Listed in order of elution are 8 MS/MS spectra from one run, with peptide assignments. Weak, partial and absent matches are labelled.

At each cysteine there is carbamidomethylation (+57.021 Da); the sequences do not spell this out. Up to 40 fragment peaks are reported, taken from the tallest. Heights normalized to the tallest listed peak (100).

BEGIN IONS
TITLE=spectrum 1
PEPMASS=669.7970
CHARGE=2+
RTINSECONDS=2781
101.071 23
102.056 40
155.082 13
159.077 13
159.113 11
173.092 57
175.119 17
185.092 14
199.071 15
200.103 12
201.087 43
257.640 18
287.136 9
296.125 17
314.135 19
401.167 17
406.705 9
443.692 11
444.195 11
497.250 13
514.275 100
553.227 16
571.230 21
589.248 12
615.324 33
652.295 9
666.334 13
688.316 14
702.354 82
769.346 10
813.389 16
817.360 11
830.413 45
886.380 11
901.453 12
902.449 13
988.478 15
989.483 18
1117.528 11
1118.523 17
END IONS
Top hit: NPEDLSAETM[Oxidation]SK picked at isotope +1 [tentative, 45%]
Fragment annotation: Imm-E (102.056), y(7) (769.346)

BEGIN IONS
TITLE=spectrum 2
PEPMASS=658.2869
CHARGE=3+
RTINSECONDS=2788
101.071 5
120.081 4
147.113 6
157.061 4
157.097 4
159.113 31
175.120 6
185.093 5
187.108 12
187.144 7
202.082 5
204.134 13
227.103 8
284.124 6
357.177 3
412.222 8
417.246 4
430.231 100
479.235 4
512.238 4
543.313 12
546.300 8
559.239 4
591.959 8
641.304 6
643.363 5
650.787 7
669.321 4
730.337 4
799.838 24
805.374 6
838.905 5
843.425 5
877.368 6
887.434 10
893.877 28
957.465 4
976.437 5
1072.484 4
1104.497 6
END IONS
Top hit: SVSTPSEAGSQDSGDGAVGSR + a sodium ion in place of a proton (+21.982 Da) (site open) [tentative, 40%]
Fragment annotation: a(2) (159.113), y(19)++ (893.877), y(17)++ (799.838), b(2) (187.108), y(6) (546.300), y(1) (175.120), y(9) (805.374), Imm-Q (101.071), b(4)-H2O (357.177)

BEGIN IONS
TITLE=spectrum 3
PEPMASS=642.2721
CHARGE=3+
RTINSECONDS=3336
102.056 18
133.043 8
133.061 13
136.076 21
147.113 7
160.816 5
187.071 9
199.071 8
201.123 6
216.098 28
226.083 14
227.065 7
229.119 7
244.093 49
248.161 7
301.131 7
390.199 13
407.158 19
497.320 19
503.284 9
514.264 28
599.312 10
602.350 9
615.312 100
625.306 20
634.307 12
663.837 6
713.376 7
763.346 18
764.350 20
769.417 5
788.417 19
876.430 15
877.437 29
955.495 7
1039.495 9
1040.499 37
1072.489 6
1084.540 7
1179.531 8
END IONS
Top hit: QSVCSDCNGEGEVINEK [fairly confident, 90%]
Elemental formula: C74H121N23O33S2; Monoisotopic mass: 1923.7939 Da; Intensity explained: 18%; Termini: one end was not made by the enzyme
Fragment annotation: b(2) (216.098), y(7) (788.417), Imm-E (102.056), y(3) (390.199), y(4) (503.284), y(5) (602.350), Imm-C(cam) (133.043), b(2)-NH3 (199.071), y(1) (147.113)

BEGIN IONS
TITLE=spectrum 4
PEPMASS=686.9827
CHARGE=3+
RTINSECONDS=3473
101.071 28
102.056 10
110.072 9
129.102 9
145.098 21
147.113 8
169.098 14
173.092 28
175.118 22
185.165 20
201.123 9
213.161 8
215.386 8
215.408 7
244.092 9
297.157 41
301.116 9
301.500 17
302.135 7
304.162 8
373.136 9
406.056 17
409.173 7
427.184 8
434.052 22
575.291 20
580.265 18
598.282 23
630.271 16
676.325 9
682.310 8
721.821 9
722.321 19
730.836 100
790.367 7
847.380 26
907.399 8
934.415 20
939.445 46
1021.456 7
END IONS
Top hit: TAEPAQPPSASSSGNSDDAIR picked at isotope +1 [confident, 99%]
Elemental formula: C82H132N26O36; Monoisotopic mass: 2056.9298 Da; Intensity explained: 60%
Fragment annotation: y(15)++ (730.836), internal PAQ (297.157), b(2) (173.092), Imm-Q (101.071), y(8) (847.380), b(6) (598.282), y(1) (175.118), a(2) (145.098), y(9) (934.415), y(15)-NH3++ (722.321), b(6)-H2O (580.265), internal PA (169.098), Imm-E (102.056), y(15)-H2O++ (721.821), y(6) (676.325), y(14)++ (682.310), b(3) (302.135), y(7) (790.367), y(10) (1021.456)

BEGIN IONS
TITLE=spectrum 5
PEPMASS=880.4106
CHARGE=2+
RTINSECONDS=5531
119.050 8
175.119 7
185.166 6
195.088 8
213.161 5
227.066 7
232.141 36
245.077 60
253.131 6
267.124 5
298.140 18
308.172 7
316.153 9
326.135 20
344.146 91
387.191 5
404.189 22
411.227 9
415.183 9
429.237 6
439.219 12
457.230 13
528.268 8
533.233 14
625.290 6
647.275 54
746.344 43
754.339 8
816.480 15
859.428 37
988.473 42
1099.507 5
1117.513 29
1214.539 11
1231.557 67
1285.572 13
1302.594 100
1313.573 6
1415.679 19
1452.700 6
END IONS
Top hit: EDVIANEELVNEGDGR picked at isotope +1 [confident, 99%]
Elemental formula: C71H115N21O31; Monoisotopic mass: 1757.8068 Da; Intensity explained: 87%
Fragment annotation: y(12) (1302.594), b(3) (344.146), y(11) (1231.557), b(2) (245.077), y(6) (647.275), y(7) (746.344), y(9) (988.473), y(8) (859.428), y(2) (232.141), y(10) (1117.513), y(4) (404.189), b(3)-H2O (326.135), y(13) (1415.679), y(5) (533.233), b(4) (457.230), y(12)-NH3 (1285.572), b(4)-H2O (439.219), y(11)-NH3 (1214.539), a(3) (316.153), b(5) (528.268), y(1) (175.119), b(2)-H2O (227.066), internal VI-CO (185.166), a(4) (429.237), b(6)-NH3 (625.290), internal VI (213.161), y(10)-H2O (1099.507)

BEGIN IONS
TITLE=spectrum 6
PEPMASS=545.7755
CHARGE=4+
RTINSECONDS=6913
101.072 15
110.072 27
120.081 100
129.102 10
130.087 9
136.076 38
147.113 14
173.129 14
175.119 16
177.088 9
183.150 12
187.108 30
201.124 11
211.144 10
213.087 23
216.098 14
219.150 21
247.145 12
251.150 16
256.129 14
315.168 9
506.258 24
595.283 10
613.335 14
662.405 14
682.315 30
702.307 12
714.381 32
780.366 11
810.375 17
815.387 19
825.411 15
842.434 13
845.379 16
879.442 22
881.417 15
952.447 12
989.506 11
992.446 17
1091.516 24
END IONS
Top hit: VFERPSYPDVFQTSEHIK picked at isotope +1 [confident, 99%]
Elemental formula: C100H147N25O30; Monoisotopic mass: 2178.0746 Da; Intensity explained: 55%
Fragment annotation: Imm-F (120.081), Imm-Y (136.076), y(6) (714.381), Imm-H (110.072), b(9) (1091.516), internal PD (213.087), b(7) (879.442), a(2) (219.150), internal HI (251.150), Imm-Q (101.072), y(7)-NH3 (825.411), y(5) (613.335), y(1) (147.113), y(7) (842.434), b(2) (247.145), y(8) (989.506), y(1)-H2O (129.102), y(1)-NH3 (130.087)

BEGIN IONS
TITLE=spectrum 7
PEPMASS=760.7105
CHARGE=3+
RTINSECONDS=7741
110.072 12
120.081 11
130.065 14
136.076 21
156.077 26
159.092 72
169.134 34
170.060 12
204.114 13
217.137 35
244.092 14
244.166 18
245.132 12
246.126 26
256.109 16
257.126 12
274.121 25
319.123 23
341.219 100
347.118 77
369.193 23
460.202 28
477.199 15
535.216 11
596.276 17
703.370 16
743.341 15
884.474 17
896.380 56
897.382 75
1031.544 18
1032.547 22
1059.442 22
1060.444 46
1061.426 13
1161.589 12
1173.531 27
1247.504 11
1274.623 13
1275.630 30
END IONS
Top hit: DTGFHLTTTNQGASAAGPGFSLK picked at isotope +2 [doubtful, 30%]
Fragment annotation: y(15)++ (703.370), b(15)-NH3++ (743.341), Imm-H (110.072), Imm-F (120.081)

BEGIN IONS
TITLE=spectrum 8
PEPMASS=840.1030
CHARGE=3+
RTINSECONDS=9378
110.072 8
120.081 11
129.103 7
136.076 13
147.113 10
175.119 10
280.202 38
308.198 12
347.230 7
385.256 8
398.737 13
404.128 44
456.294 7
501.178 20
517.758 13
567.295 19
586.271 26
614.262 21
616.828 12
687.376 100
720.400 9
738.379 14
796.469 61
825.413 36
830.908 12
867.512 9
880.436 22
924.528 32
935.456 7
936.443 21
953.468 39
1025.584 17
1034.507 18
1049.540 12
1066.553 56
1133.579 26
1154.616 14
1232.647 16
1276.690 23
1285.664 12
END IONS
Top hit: HIQLLDCPGVVMETGAPTAAAPLR picked at isotope +1 [confident, 99%]
Elemental formula: C109H181N31O33S2; Monoisotopic mass: 2516.2879 Da; Intensity explained: 38%
Fragment annotation: y(8) (796.469), y(10) (924.528), b(10) (1133.579), b(7) (880.436), b(10)++ (567.295), b(9) (1034.507), y(11) (1025.584), b(11) (1232.647), y(12) (1154.616), y(8)++ (398.737), b(9)++ (517.758), y(13) (1285.664), b(11)++ (616.828), y(1) (175.119), y(9) (867.512), b(6) (720.400), Imm-H (110.072), y(3) (385.256), y(4) (456.294)

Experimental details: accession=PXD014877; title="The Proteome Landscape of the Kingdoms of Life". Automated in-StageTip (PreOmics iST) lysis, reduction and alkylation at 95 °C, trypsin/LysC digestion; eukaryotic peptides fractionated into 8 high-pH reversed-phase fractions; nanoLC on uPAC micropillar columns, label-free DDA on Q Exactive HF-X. Conditions of this sample: organism: Gallus gallus; fraction: high-pH fraction 7. Protein cleavage by trypsin. How were the ions fragmented? By HCD.